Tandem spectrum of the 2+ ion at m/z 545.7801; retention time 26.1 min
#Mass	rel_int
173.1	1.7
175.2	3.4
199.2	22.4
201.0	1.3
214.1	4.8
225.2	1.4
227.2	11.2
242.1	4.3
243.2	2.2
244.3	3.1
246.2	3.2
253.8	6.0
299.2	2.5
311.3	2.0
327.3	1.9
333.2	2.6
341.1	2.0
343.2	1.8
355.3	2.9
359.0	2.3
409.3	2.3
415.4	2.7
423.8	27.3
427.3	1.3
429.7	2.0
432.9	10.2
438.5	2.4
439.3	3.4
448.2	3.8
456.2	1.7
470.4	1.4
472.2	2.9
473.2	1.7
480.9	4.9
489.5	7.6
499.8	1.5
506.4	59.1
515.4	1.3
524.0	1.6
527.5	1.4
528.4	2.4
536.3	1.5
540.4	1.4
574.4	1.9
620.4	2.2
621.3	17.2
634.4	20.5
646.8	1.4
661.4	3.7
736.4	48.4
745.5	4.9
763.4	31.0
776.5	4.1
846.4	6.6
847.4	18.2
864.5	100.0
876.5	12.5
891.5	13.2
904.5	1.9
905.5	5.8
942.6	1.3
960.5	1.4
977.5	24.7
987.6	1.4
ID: ILQDDPYAR (very strong)
Modified residues: none | Elemental formula: C48H75N13O16 | Calculated monoisotopic mass: 1089.5455 Da | Error: +0.2 ppm | Share of listed intensity explained: 66% | Bond coverage: 8 of 8 | Observed mass: 1089.546 Da
Labelled peaks: y1 (175.2), y2 (246.2), y3 (409.3), y4 (506.4), y4(2+) (253.8), y5 (621.3), y6 (736.4), y7 (864.5), y7(2+) (432.9), y8 (977.5), b2 (227.2), b3 (355.3), y7-H2O (846.4), y7-NH3 (847.4), y7-H2O(2+) (423.8), a2 (199.2)

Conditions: Recorded for this sample: run type: fraction series; organism: Candidatus Nanohaloarchaeum antarcticus with Halorubrum lacusprofundi (enrichment co-culture); material: cells (whole cell protein extract); extract: SDS-PAGE gel slice, in-gel trypsin digest; fraction: gel slice 175-315 kDa. The digesting enzyme was trypsin. Mass spectrometer used: Orbitrap Fusion Lumos. MS2 resolution: low (0.5 m/z tolerance).